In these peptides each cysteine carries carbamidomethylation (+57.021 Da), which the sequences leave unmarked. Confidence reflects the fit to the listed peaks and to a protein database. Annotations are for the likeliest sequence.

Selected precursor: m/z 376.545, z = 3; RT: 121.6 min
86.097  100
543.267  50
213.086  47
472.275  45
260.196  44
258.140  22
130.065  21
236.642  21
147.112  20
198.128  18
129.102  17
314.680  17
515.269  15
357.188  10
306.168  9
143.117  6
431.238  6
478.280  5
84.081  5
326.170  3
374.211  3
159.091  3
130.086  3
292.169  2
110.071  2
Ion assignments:
147.112	y1
260.196	y2
472.275	y4
236.642	y4^2
357.188	b3
543.267	b4
129.102	y1-H2O
130.086	y1-NH3
515.269	a4
213.086	internal-PD
326.170	internal-LPD
84.081	imm. K-NH3
86.097	imm. L/I
159.091	imm. W
Candidates:
1. AREWLPDIK	likely, 75%
2. AREWLPDLK	unlikely, 25%

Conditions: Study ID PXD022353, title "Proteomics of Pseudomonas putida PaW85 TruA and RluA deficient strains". Sample species: Pseudomonas putida KT2440. The sample: strain: PaW85 (KT2440 isogenic); material: whole cells; genotype: wild type; medium: M9 glucose + casamino acids; time: mid-log phase. The protease used was trypsin. Run on LTQ Orbitrap XL.